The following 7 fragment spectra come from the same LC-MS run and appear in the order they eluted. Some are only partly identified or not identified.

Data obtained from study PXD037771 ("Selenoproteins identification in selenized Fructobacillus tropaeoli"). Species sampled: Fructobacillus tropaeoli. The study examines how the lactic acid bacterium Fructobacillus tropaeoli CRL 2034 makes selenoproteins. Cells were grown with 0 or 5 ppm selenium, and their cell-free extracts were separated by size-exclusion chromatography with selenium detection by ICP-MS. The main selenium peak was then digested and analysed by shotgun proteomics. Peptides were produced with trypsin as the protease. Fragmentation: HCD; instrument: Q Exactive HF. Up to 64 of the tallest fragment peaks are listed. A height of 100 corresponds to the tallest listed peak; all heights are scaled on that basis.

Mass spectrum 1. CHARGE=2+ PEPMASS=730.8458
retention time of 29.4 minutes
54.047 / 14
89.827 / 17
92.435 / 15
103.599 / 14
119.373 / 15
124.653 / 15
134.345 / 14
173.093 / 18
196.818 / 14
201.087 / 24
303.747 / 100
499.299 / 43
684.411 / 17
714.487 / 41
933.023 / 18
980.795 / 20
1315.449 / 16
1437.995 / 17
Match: AENTDMN[Deamidated]GKPINR
P(correct): 0.55
Other candidates: AEN[Deamidated]TDMNGKPINR [0.10]
Assignments (top candidate):
54.047 / 14 unassigned
89.827 / 17 unassigned
92.435 / 15 unassigned
103.599 / 14 unassigned
119.373 / 15 unassigned
124.653 / 15 unassigned
134.345 / 14 unassigned
173.093 / 18 a2
196.818 / 14 unassigned
201.087 / 24 b2
303.747 / 100 unassigned
499.299 / 43 y4
684.411 / 17 y6
714.487 / 41 unassigned
933.023 / 18 unassigned
980.795 / 20 unassigned
1315.449 / 16 unassigned
1437.995 / 17 unassigned

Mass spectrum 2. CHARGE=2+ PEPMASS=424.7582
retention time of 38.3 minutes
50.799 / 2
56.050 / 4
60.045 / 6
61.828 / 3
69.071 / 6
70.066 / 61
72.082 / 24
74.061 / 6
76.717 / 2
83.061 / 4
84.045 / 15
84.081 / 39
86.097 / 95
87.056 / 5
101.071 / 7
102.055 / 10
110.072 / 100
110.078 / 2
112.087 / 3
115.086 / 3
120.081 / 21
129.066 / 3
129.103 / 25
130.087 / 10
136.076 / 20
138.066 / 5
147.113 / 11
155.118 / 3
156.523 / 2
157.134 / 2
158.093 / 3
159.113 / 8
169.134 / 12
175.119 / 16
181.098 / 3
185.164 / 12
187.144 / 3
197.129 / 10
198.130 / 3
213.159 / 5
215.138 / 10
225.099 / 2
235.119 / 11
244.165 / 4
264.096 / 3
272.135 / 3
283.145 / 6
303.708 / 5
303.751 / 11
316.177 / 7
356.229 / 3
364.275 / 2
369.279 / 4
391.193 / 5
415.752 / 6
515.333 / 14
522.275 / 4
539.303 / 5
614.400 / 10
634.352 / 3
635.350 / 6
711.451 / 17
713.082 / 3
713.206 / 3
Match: HPVLLNR
P(correct): 0.90
Formula: C38H65N13O9 | Order taken from the database: L4-N6
Assignments:
50.799 / 2 unassigned
56.050 / 4 unassigned
60.045 / 6 unassigned
61.828 / 3 unassigned
69.071 / 6 unassigned
70.066 / 61 immonium P
72.082 / 24 immonium V
74.061 / 6 unassigned
76.717 / 2 unassigned
83.061 / 4 unassigned
84.045 / 15 unassigned
84.081 / 39 unassigned
86.097 / 95 immonium L/I
87.056 / 5 immonium N
101.071 / 7 unassigned
102.055 / 10 unassigned
110.072 / 100 immonium H
110.078 / 2 unassigned
112.087 / 3 immonium R-NH3
115.086 / 3 unassigned
120.081 / 21 unassigned
129.066 / 3 unassigned
129.103 / 25 unassigned
130.087 / 10 unassigned
136.076 / 20 unassigned
138.066 / 5 unassigned
147.113 / 11 unassigned
155.118 / 3 unassigned
156.523 / 2 unassigned
157.134 / 2 unassigned
158.093 / 3 y1-NH3
159.113 / 8 unassigned
169.134 / 12 int PV-CO
175.119 / 16 y1
181.098 / 3 unassigned
185.164 / 12 int VL-CO
187.144 / 3 unassigned
197.129 / 10 int PV
198.130 / 3 int PV isotope
213.159 / 5 int VL
215.138 / 10 b4-H2O++
225.099 / 2 unassigned
235.119 / 11 b2
244.165 / 4 unassigned
264.096 / 3 unassigned
272.135 / 3 y2-NH3
283.145 / 6 unassigned
303.708 / 5 unassigned
303.751 / 11 unassigned
316.177 / 7 b3-H2O
356.229 / 3 y6++
364.275 / 2 unassigned
369.279 / 4 unassigned
391.193 / 5 unassigned
415.752 / 6 parent-H2O++
515.333 / 14 y4
522.275 / 4 unassigned
539.303 / 5 unassigned
614.400 / 10 y5
634.352 / 3 unassigned
635.350 / 6 unassigned
711.451 / 17 y6
713.082 / 3 unassigned
713.206 / 3 unassigned

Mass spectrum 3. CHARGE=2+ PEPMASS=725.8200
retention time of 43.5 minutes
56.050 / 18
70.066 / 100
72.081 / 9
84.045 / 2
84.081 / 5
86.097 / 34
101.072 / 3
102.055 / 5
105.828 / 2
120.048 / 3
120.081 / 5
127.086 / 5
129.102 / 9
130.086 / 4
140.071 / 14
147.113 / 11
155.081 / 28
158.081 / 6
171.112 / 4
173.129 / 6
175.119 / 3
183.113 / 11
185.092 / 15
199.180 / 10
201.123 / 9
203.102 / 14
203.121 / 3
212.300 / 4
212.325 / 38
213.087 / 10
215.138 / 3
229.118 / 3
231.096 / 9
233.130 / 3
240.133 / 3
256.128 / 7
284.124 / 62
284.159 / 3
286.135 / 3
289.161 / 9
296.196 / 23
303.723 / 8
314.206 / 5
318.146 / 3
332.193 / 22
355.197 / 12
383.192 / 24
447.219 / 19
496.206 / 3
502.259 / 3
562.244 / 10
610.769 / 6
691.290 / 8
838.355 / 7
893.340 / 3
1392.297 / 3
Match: ETPGEVFEDN[Deamidated]GQK
P(correct): 0.99
Formula: C61H91N15O26 | Order taken from the database: E1-T2, P3-V6, G11-Q12
Assignments:
56.050 / 18 unassigned
70.066 / 100 immonium P
72.081 / 9 immonium V
84.045 / 2 immonium E-H2O
84.081 / 5 immonium K-NH3
86.097 / 34 unassigned
101.072 / 3 immonium Q
102.055 / 5 a1
105.828 / 2 unassigned
120.048 / 3 unassigned
120.081 / 5 immonium F
127.086 / 5 unassigned
129.102 / 9 y1-H2O
130.086 / 4 y1-NH3
140.071 / 14 unassigned
147.113 / 11 y1
155.081 / 28 unassigned
158.081 / 6 unassigned
171.112 / 4 unassigned
173.129 / 6 unassigned
175.119 / 3 unassigned
183.113 / 11 unassigned
185.092 / 15 unassigned
199.180 / 10 unassigned
201.123 / 9 unassigned
203.102 / 14 a2
203.121 / 3 unassigned
212.300 / 4 unassigned
212.325 / 38 unassigned
213.087 / 10 b2-H2O
215.138 / 3 unassigned
229.118 / 3 unassigned
231.096 / 9 b2
233.130 / 3 unassigned
240.133 / 3 unassigned
256.128 / 7 int TPG
284.124 / 62 int PGE
284.159 / 3 unassigned
286.135 / 3 unassigned
289.161 / 9 unassigned
296.196 / 23 unassigned
303.723 / 8 unassigned
314.206 / 5 unassigned
318.146 / 3 unassigned
332.193 / 22 y3
355.197 / 12 unassigned
383.192 / 24 int PGEV
447.219 / 19 y4
496.206 / 3 b5-H2O
502.259 / 3 unassigned
562.244 / 10 y5
610.769 / 6 y11++
691.290 / 8 y6
838.355 / 7 y7
893.340 / 3 unassigned
1392.297 / 3 unassigned

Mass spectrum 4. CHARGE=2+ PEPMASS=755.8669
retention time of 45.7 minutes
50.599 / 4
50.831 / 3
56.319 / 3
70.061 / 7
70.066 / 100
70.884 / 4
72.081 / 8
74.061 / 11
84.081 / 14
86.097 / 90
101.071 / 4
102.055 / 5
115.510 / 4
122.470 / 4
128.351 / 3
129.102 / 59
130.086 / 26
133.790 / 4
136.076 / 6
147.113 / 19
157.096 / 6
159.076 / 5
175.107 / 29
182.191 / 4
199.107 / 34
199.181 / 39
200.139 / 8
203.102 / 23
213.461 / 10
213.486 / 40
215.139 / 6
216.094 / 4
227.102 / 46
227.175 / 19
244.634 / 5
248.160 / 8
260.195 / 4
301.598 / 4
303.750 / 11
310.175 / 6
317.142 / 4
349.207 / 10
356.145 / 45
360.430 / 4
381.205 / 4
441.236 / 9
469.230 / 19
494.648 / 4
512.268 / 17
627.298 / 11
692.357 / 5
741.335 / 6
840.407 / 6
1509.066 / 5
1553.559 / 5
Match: TTPEEIVNN[Deamidated]YTTK
P(correct): 0.95
Formula: C65H103N15O26 | Order taken from the database: P3-I6
Assignments:
50.599 / 4 unassigned
50.831 / 3 unassigned
56.319 / 3 unassigned
70.061 / 7 unassigned
70.066 / 100 immonium P
70.884 / 4 unassigned
72.081 / 8 immonium V
74.061 / 11 a1
84.081 / 14 immonium K-NH3
86.097 / 90 immonium L/I
101.071 / 4 unassigned
102.055 / 5 immonium E
115.510 / 4 unassigned
122.470 / 4 unassigned
128.351 / 3 unassigned
129.102 / 59 y1-H2O
130.086 / 26 y1-NH3
133.790 / 4 unassigned
136.076 / 6 immonium Y
147.113 / 19 y1
157.096 / 6 unassigned
159.076 / 5 unassigned
175.107 / 29 a2
182.191 / 4 unassigned
199.107 / 34 int TP
199.181 / 39 unassigned
200.139 / 8 unassigned
203.102 / 23 b2
213.461 / 10 unassigned
213.486 / 40 unassigned
215.139 / 6 unassigned
216.094 / 4 unassigned
227.102 / 46 int PE
227.175 / 19 unassigned
244.634 / 5 unassigned
248.160 / 8 y2
260.195 / 4 unassigned
301.598 / 4 unassigned
303.750 / 11 unassigned
310.175 / 6 unassigned
317.142 / 4 unassigned
349.207 / 10 y3
356.145 / 45 int PEE
360.430 / 4 unassigned
381.205 / 4 unassigned
441.236 / 9 unassigned
469.230 / 19 int PEEI
494.648 / 4 unassigned
512.268 / 17 y4
627.298 / 11 y5
692.357 / 5 unassigned
741.335 / 6 y6
840.407 / 6 y7
1509.066 / 5 unassigned
1553.559 / 5 unassigned

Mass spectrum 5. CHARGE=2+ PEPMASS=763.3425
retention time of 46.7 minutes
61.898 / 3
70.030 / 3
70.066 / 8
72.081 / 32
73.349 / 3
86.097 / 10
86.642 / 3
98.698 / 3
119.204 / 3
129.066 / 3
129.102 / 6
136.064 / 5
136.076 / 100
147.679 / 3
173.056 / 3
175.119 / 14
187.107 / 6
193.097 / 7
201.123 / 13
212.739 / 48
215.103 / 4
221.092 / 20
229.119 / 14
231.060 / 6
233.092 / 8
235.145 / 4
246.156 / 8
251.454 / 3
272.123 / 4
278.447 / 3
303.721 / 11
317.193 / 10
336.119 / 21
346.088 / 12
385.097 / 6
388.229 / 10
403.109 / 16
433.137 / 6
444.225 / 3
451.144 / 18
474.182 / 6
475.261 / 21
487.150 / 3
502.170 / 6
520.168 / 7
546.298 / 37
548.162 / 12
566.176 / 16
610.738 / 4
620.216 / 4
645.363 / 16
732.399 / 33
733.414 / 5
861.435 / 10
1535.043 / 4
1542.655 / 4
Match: YGDDDVESVASAAAR
P(correct): 0.99
Formula: C62H96N18O27 | Order taken from the database: Y1-G2
Assignments:
61.898 / 3 unassigned
70.030 / 3 unassigned
70.066 / 8 unassigned
72.081 / 32 immonium V
73.349 / 3 unassigned
86.097 / 10 unassigned
86.642 / 3 unassigned
98.698 / 3 unassigned
119.204 / 3 unassigned
129.066 / 3 unassigned
129.102 / 6 unassigned
136.064 / 5 unassigned
136.076 / 100 immonium Y
147.679 / 3 unassigned
173.056 / 3 int GD
175.119 / 14 y1
187.107 / 6 int SV
193.097 / 7 a2
201.123 / 13 int VE-CO
212.739 / 48 unassigned
215.103 / 4 int DV
221.092 / 20 b2
229.119 / 14 int VE
231.060 / 6 int DD
233.092 / 8 unassigned
235.145 / 4 unassigned
246.156 / 8 y2
251.454 / 3 unassigned
272.123 / 4 unassigned
278.447 / 3 unassigned
303.721 / 11 unassigned
317.193 / 10 y3
336.119 / 21 b3
346.088 / 12 int DDD
385.097 / 6 unassigned
388.229 / 10 y4
403.109 / 16 int GDDD
433.137 / 6 b4-H2O
444.225 / 3 unassigned
451.144 / 18 b4
474.182 / 6 unassigned
475.261 / 21 y5
487.150 / 3 unassigned
502.170 / 6 unassigned
520.168 / 7 unassigned
546.298 / 37 y6
548.162 / 12 b5-H2O
566.176 / 16 b5
610.738 / 4 unassigned
620.216 / 4 unassigned
645.363 / 16 y7
732.399 / 33 y8
733.414 / 5 unassigned
861.435 / 10 y9
1535.043 / 4 unassigned
1542.655 / 4 unassigned

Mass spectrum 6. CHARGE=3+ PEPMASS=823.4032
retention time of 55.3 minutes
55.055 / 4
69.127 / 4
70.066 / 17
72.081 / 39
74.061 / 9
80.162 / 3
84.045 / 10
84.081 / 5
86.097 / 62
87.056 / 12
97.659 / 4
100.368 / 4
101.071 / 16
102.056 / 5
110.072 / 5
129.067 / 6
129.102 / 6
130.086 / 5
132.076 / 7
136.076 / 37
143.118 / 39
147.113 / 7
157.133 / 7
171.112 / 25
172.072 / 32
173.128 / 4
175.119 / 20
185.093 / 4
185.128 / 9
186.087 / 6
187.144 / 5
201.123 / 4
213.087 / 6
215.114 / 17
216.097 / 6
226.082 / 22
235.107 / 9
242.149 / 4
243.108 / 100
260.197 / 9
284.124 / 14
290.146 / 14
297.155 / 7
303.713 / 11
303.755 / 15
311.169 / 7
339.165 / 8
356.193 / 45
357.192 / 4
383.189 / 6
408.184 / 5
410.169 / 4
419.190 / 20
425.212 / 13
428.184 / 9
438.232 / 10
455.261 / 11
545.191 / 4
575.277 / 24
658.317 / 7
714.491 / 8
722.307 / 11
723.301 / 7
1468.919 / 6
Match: NGALVSINQGQTTNYAIM[Oxidation]GVEDR at M+1
P(correct): 0.90
Formula: C102H167N31O38S | Order taken from the database: N1-G2, S6-I17, G19-V20
Assignments:
55.055 / 4 unassigned
69.127 / 4 unassigned
70.066 / 17 unassigned
72.081 / 39 immonium V
74.061 / 9 immonium T
80.162 / 3 unassigned
84.045 / 10 immonium E-H2O
84.081 / 5 unassigned
86.097 / 62 immonium L/I
87.056 / 12 a1
97.659 / 4 unassigned
100.368 / 4 unassigned
101.071 / 16 immonium Q
102.056 / 5 immonium E
110.072 / 5 unassigned
129.067 / 6 int GA
129.102 / 6 unassigned
130.086 / 5 unassigned
132.076 / 7 unassigned
136.076 / 37 immonium Y
143.118 / 39 unassigned
147.113 / 7 unassigned
157.133 / 7 int AL-CO
171.112 / 25 unassigned
172.072 / 32 b2
173.128 / 4 int SI-CO
175.119 / 20 y1
185.093 / 4 unassigned
185.128 / 9 int AL
186.087 / 6 int QG
187.144 / 5 unassigned
201.123 / 4 int SI
213.087 / 6 unassigned
215.114 / 17 a3
216.097 / 6 int TN
226.082 / 22 b3-NH3
235.107 / 9 int YA
242.149 / 4 int GAL
243.108 / 100 b3
260.197 / 9 unassigned
284.124 / 14 unassigned
290.146 / 14 y2
297.155 / 7 unassigned
303.713 / 11 unassigned
303.755 / 15 unassigned
311.169 / 7 unassigned
339.165 / 8 b4-NH3
356.193 / 45 b4
357.192 / 4 unassigned
383.189 / 6 unassigned
408.184 / 5 unassigned
410.169 / 4 unassigned
419.190 / 20 y3
425.212 / 13 unassigned
428.184 / 9 unassigned
438.232 / 10 b5-NH3
455.261 / 11 b5
545.191 / 4 unassigned
575.277 / 24 y5
658.317 / 7 y6-CH4SO
714.491 / 8 unassigned
722.307 / 11 y6
723.301 / 7 unassigned
1468.919 / 6 unassigned

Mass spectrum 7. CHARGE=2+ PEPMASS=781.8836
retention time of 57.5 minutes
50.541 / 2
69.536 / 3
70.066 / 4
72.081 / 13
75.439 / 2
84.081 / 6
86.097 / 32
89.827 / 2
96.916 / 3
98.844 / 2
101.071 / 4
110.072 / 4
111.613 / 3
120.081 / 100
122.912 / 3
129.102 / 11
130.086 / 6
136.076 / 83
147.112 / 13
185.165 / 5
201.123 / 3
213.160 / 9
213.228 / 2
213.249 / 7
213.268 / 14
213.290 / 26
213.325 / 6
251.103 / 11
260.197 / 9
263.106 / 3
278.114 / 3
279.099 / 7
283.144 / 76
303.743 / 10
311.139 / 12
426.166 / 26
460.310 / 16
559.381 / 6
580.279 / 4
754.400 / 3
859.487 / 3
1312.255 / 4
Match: FYDYNGNEVSLLK at M+1
P(correct): 0.99
Formula: C72H104N16O23 | Order taken from the database: F1-Y2, Y4-N5, G6-E8, S10-L11
Assignments:
50.541 / 2 unassigned
69.536 / 3 unassigned
70.066 / 4 unassigned
72.081 / 13 immonium V
75.439 / 2 unassigned
84.081 / 6 immonium K-NH3
86.097 / 32 immonium L/I
89.827 / 2 unassigned
96.916 / 3 unassigned
98.844 / 2 unassigned
101.071 / 4 unassigned
110.072 / 4 unassigned
111.613 / 3 unassigned
120.081 / 100 immonium F
122.912 / 3 unassigned
129.102 / 11 y1-H2O
130.086 / 6 y1-NH3
136.076 / 83 immonium Y
147.112 / 13 y1
185.165 / 5 unassigned
201.123 / 3 int SL
213.160 / 9 unassigned
213.228 / 2 unassigned
213.249 / 7 unassigned
213.268 / 14 unassigned
213.290 / 26 unassigned
213.325 / 6 unassigned
251.103 / 11 int YD-CO
260.197 / 9 y2
263.106 / 3 unassigned
278.114 / 3 int YN
279.099 / 7 int YD
283.144 / 76 a2
303.743 / 10 unassigned
311.139 / 12 b2
426.166 / 26 b3
460.310 / 16 y4
559.381 / 6 y5
580.279 / 4 unassigned
754.400 / 3 unassigned
859.487 / 3 y8
1312.255 / 4 unassigned